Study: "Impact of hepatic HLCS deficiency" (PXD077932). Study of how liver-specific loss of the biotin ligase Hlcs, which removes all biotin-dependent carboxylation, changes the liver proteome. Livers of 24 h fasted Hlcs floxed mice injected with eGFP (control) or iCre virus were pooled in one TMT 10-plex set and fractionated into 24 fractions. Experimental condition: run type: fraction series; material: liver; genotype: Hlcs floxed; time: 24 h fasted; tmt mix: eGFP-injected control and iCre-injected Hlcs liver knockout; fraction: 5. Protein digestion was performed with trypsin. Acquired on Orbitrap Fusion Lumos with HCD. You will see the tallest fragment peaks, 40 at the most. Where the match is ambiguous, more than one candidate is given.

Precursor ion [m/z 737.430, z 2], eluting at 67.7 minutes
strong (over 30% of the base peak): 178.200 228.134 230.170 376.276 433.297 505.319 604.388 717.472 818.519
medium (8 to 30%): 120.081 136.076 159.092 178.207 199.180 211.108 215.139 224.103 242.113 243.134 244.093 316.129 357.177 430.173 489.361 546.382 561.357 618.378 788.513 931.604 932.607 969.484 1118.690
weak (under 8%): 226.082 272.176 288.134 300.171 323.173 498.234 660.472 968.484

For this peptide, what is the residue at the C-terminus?
K, lysine.

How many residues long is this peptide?
The peptide is 10 residues long.

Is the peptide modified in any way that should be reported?
Yes. On the peptide: a TMT 6/10/11-plex tag on K10.

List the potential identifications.
INEWLTLVEK[TMT6plex]
Reliability: 99%

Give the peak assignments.
376.276 (y1), 505.319 (y2), 604.388 (y3), 717.472 (y4), 818.519 (y5), 931.604 (y6), 228.134 (b2), 357.177 (b3), 211.108 (b2-NH3), 215.139 (internal LT), 226.082 (internal NE-H2O), 244.093 (internal NE), 272.176 (internal WL-CO), 288.134 (internal EW-CO), 300.171 (internal WL), 316.129 (internal EW), 430.173 (internal NEW), 159.092 (imm W), 230.170 (tag ion)

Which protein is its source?
Cytoplasmic dynein 1 heavy chain 1 (Dync1h1, Q9JHU4), residues 1696 to 1705.

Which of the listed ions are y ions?
y1, y2, y3, y4, y5 and y6.

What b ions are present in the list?
b2 and b3.

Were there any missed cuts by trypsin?
None present.